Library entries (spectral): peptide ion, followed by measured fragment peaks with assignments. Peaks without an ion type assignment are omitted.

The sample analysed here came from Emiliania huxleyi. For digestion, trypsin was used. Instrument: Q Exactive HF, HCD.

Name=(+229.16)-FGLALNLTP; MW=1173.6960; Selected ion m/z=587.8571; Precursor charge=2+
ProductMz;Relative intensity %;annotation
116.071;12;y1
120.081;100;imm(F)
217.119;3;y2
228.135;2;int LN
230.171;13;cleaved tag
377.239;1;b1
434.261;4;b2
519.349;2;a3
547.344;6;b3
618.382;13;b4
731.466;3;b5
781.445;3;y8-NH3
845.508;4;b6
Confidence in the match: 0.99

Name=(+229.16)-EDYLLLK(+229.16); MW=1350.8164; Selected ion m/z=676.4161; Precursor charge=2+
ProductMz;Relative intensity %;annotation
102.056;2;imm(E)
136.076;10;imm(Y)
230.170;100;cleaved tag
331.218;8;a1
359.213;11;b1
376.276;42;y1
392.182;2;int DYL
474.240;40;b2
489.360;13;y2
602.444;10;y3
609.309;5;a3
637.304;17;b3
715.529;4;y4
722.392;4;a4
750.388;15;b4
863.472;13;b5
878.591;5;y5
976.556;4;b6
Confidence in the match: 0.99

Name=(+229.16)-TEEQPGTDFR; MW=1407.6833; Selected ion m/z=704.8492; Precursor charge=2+
ProductMz;Relative intensity %;annotation
112.087;3;imm(R-NH3)
120.081;16;imm(F)
155.082;3;int PG
157.109;3;y1-H2O
158.093;11;y1-NH3
175.119;27;y1
230.171;31;cleaved tag
238.119;2;int PGT-H2O
256.129;2;int PGT
303.223;6;a1
304.177;2;y2-H2O
305.161;14;y2-NH3
322.188;100;y2
331.218;10;b1
371.156;7;int PGTD
420.188;1;y3-NH3
432.266;5;a2
442.250;1;b2-H2O
460.261;15;b2
561.309;7;a3
589.304;18;b3
675.310;1;y6-NH3
689.367;7;a4
692.337;4;y6
699.351;1;b4-H2O
717.362;15;b4
949.438;2;y8
1087.512;5;b8
Confidence in the match: 0.99